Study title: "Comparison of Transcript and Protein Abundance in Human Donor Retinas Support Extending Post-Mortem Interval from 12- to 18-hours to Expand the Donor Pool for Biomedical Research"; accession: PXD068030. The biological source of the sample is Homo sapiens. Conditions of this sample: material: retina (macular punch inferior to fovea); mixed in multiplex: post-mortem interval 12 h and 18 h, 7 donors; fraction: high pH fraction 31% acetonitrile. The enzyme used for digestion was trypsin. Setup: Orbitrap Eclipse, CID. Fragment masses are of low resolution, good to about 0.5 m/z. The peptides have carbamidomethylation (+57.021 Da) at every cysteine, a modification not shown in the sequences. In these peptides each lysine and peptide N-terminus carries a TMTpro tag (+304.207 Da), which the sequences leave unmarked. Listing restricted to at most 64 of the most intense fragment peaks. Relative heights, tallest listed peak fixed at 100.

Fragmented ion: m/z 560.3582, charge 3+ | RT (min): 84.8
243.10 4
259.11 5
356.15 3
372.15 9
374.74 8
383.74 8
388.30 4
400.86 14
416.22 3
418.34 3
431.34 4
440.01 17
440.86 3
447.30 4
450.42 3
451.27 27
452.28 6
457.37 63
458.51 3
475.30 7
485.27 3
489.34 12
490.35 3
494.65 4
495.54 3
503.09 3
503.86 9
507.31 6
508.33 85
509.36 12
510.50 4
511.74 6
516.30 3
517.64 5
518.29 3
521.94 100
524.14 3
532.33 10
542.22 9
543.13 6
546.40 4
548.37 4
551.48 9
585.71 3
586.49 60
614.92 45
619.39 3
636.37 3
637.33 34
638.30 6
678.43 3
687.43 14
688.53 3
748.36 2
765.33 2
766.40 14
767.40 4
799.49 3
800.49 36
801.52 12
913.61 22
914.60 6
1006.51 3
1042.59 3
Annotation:
451.27: y1
508.33: y2
637.33: y3
766.40: y4
383.74: y4^2
440.01: y5^2
546.40: y7^2
418.34: b1
687.43: b4
800.49: b5
400.86: b5^2
913.61: b6
457.37: b6^2
1042.59: b7
521.94: b7^2
586.49: b8^2
614.92: b9^2
619.39: y3-H2O
748.36: y4-H2O
452.28: y1 isotope
509.36: y2 isotope
638.30: y3 isotope
688.53: b4 isotope
767.40: y4 isotope
801.52: b5 isotope
914.60: b6 isotope
Interpretation: LLGVIIEEGK [almost certain]
Modified residues: only the fixed ones
Formula: C65[13C]14H137N13[15N]4O21
Monoisotopic mass: 1678.0526 Da
Error: +0.1 ppm
Intensity explained: 77%
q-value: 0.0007
Measured neutral mass: 1678.053 Da